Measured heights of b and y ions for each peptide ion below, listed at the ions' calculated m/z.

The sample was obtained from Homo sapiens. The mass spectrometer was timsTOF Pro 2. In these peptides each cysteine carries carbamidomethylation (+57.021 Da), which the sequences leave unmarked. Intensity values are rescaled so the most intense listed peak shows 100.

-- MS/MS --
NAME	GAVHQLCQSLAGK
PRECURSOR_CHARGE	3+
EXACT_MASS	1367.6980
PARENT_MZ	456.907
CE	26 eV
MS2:
    (275.171) 100 "y3"
    (611.804) 95 "b12(2+)"
    (493.252) 77 "b5"
    (547.774) 74 "b10(2+)"
    (603.346) 73 "y6"
    (620.827) 63 "y11(2+)"
    (388.255) 59 "y4"
    (365.193) 49 "b4"
    (606.336) 40 "b6"
    (763.377) 37 "y7"
    (766.366) 34 "b7"
    (475.287) 32 "y5"

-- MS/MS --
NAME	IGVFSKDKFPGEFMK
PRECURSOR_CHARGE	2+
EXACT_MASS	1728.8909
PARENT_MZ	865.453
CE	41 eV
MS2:
    (278.153) 100 "y2"
    (875.499) 62 "b8"
    (504.282) 61 "b5"
    (983.502) 56 "y8"
    (1305.684) 52 "b12"
    (1022.567) 46 "b9"
    (855.407) 44 "y7"
    (554.264) 36 "y4"
    (708.339) 35 "y6"
    (632.377) 32 "b6"
    (1098.529) 26 "y9"
    (747.404) 17 "b7"
    (1226.624) 8 "y10"

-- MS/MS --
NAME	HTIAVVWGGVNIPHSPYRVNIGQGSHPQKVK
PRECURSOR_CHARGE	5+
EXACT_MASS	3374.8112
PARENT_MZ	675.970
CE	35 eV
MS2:
    (404.229) 100 "b7(2+)"
    (1065.580) 77 "y10"
    (621.372) 76 "b6"
    (461.251) 71 "b9(2+)"
    (374.276) 69 "y3"
    (522.303) 67 "b5"
    (1016.545) 66 "y18(2+)"
    (921.494) 65 "b9"
    (774.442) 64 "y14(2+)"
    (833.447) 54 "b16(2+)"
    (1065.072) 51 "y19(2+)"
    (352.198) 48 "b3"
    (807.451) 45 "b7"
    (533.294) 43 "y10(2+)"
    (948.016) 40 "y17(2+)"
    (624.348) 39 "b12(2+)"
    (1134.605) 39 "b11"
    (423.235) 38 "b4"
    (1285.191) 38 "y24(2+)"
    (864.473) 37 "b8"
    (1391.775) 35 "y13"
    (1427.765) 34 "y26(2+)"
    (432.740) 34 "b8(2+)"
    (599.388) 32 "y5"
    (904.500) 26 "y16(2+)"
    (1247.690) 25 "b12"
    (1020.562) 21 "b10"
    (880.500) 15 "y8"
    (823.478) 13 "y7"
    (504.783) 12 "y9(2+)"

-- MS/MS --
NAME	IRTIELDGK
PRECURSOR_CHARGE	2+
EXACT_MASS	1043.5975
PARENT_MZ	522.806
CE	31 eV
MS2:
    (841.478) 100 "b7"
    (613.367) 62 "b5"
    (726.451) 52 "b6"
    (432.245) 51 "y4"
    (898.499) 36 "b8"
    (270.192) 30 "b2"
    (371.240) 28 "b3"
    (561.288) 24 "y5"
    (674.372) 24 "y6"
    (204.134) 19 "y2"
    (484.324) 18 "b4"
    (319.161) 15 "y3"
    (775.420) 3 "y7"

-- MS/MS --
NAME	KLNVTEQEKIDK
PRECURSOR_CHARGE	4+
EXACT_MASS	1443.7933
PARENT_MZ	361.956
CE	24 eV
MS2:
    (503.319) 100 "y4"
    (375.224) 91 "y3"
    (760.420) 72 "y6"
    (455.298) 62 "b4"
    (356.229) 48 "b3"
    (632.361) 46 "y5"

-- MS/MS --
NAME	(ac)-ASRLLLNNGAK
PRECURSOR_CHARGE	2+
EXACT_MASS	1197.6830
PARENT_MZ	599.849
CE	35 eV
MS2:
    (696.440) 100 "b6"
    (389.214) 87 "y4"
    (503.257) 73 "y5"
    (357.188) 64 "b3"
    (1052.585) 52 "b10"
    (583.356) 51 "b5"
    (924.526) 47 "b8"
    (470.272) 46 "b4"
    (810.483) 43 "b7"
    (981.548) 43 "b9"
    (1085.643) 40 "y10"
    (616.341) 31 "y6"
    (729.425) 31 "y7"
    (842.509) 27 "y8"
    (275.171) 20 "y3"

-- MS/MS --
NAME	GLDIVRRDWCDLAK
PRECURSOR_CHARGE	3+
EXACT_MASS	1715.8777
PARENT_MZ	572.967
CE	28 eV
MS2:
    (463.264) 100 "b8(2+)"
    (785.893) 71 "b13(2+)"
    (750.375) 71 "b12(2+)"
    (331.234) 66 "y3"
    (693.833) 58 "b11(2+)"
    (716.380) 56 "y11(2+)"
    (654.393) 55 "b6"
    (792.371) 51 "y6"
    (286.140) 47 "b3"
    (773.893) 33 "y12(2+)"